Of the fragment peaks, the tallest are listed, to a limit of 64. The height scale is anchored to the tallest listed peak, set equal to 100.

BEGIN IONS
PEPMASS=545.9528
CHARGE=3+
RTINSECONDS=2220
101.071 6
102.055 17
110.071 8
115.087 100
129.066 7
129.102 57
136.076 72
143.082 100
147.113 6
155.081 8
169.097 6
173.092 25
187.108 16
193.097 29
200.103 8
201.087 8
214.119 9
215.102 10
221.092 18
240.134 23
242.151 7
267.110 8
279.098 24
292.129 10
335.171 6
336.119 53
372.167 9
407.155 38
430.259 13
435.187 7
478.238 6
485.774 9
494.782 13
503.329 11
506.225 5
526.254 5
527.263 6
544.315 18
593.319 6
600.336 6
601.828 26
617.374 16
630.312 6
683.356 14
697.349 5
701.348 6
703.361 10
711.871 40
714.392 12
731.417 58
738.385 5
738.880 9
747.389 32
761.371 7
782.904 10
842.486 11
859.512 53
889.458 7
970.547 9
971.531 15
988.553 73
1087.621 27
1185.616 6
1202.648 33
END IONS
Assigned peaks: 147.113 = y1+ +K; 503.329 = y4+ +SRI; 617.374 = y5+ +N; 731.417 = y6+ +N; 859.512 = y7+ +K; 430.259 = y7++; 988.553 = y8+ +E; 494.782 = y8++; 1087.621 = y9+ +V; 544.315 = y9++; 1202.648 = y10+ +D; 601.828 = y10++; 683.356 = y11++ +Y; 711.871 = y12++ +G; 747.389 = y13++ +A; 782.904 = y14++ +A; 143.082 = b2+ +AA; 214.119 = b3+ +A; 129.102 = y1-H2O+; 714.392 = y6-NH3+; 842.486 = y7-NH3+; 970.547 = y8-H2O+; 971.531 = y8-NH3+; 485.774 = y8-H2O++; 1185.616 = y10-NH3+; 593.319 = y10-NH3++; 703.361 = y12-NH3++; 738.385 = y13-H2O++; 738.880 = y13-NH3++; 115.087 = a2+; 101.071 = internal AG-CO; 129.066 = internal AG; 187.108 = internal DV-CO; 193.097 = internal GY-CO; 200.103 = internal AAG; 215.102 = internal DV; 221.092 = internal GY; 279.098 = internal YD; 292.129 = internal AGY; 336.119 = internal GYD; 407.155 = internal AGYD; 435.187 = internal GYDV; 102.055 = Imm-E; 136.076 = Imm-Y
Proposed peptide: AAAGYDVEKNNSRIK
Confidence: secure
Monoisotopic mass: 1634.8376 Da
Mass error: -0.6 ppm
Share of listed intensity explained: 87%
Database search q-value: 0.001
Order taken from the database: S12-I14

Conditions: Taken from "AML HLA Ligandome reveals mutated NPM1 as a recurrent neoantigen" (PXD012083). Organism(s): Homo sapiens. Conditions of this sample: material: peripheral blood mononuclear cells; clinical group: acute myeloid leukemia; extract: HLA-bound peptides (immunoprecipitation). No protease was added before measurement. The fragmentation method was HCD.